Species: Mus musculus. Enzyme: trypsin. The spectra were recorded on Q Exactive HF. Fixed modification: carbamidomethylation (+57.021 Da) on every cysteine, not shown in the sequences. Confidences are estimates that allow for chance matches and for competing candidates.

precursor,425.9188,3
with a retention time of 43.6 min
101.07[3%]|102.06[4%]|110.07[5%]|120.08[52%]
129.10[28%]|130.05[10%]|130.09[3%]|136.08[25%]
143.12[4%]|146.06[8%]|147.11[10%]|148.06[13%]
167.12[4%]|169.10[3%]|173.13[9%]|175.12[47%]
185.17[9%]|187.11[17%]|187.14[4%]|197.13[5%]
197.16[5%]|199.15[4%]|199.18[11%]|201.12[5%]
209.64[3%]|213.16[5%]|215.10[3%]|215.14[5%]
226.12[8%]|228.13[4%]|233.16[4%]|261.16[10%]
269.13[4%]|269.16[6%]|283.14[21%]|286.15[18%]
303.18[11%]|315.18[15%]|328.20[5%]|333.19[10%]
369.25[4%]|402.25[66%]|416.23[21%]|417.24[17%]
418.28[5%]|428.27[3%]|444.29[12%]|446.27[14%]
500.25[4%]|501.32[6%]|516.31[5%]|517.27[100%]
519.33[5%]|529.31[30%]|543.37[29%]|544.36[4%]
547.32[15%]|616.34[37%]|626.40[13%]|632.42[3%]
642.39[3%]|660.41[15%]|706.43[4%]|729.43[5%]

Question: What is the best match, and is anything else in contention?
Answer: KGFITIVDVQR 0.99

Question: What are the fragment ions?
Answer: 517.27 y4, 402.25 y3, 120.08 imm(F), 175.12 y1, 616.34 y5, 529.31 b5-H2O, 286.15 y2-NH3, 187.11 int. VD-CO, 315.18 b3-H2O, 547.32 b5, 660.41 b6, 446.27 b4, 303.18 y2, 333.19 b3, 185.17 int. IV-CO, 418.28 a4, 215.14 int. IT, 213.16 int. IV, 729.43 y6, 197.13 int. IT-H2O, 228.13 int. VQ, 500.25 y4-NH3, 187.14 int. IT-CO, 428.27 b4-H2O, 642.39 b6-H2O, 101.07 imm(Q), 215.10 int. VD, 169.10 b2-NH3